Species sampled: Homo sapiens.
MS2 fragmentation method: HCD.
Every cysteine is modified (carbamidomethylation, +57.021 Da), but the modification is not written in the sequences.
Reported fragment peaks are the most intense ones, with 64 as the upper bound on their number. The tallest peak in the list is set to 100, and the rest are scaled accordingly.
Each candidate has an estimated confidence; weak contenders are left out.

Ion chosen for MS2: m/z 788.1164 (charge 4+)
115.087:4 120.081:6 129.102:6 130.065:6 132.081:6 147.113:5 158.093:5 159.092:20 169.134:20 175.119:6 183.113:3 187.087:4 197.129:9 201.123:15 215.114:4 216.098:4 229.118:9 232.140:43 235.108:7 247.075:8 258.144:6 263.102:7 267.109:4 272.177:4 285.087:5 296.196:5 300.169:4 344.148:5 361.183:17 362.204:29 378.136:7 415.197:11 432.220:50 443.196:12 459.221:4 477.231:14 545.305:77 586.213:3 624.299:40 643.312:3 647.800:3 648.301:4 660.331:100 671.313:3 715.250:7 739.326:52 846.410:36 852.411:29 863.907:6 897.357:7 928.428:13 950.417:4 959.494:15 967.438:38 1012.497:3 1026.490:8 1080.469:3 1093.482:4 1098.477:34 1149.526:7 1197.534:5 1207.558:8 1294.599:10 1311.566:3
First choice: (ac)-VSEQKVCSRIACHEEPVMDLDFDSQK
ID confidence: fairly high, 90%
Bonds covered: 11 of 25
Protein match: Guanine nucleotide-binding protein subunit beta-like protein 1 (GNB1L, Q9BYB4)
Position in protein: 195-220
Measured neutral mass: 3148.436 Da
Residues whose order the peaks leave open: V1-S2, E3-E14, P16-V17, S24-Q25
Matched peaks: y6 = 739.326 | y5 = 624.299 | y8 = 967.438 | y9 = 1098.477 | y7 = 852.411 | y3 = 362.204 | a2 = 201.123 | y4 = 477.231 | b15++ = 928.428 | internal PVMD = 443.196 | y11 = 1294.599 | b2 = 229.118 | b17++ = 1026.490 | b19++ = 1149.526 | y2-NH3 = 258.144 | immonium F = 120.081 | y1-H2O = 129.102 | b14++ = 863.907 | internal DLD = 344.148 | y1 = 147.113 | y11++ iso1 = 648.301 | y8-NH3 = 950.417 | y4-H2O = 459.221 | y9-H2O = 1080.469 | y11++ = 647.800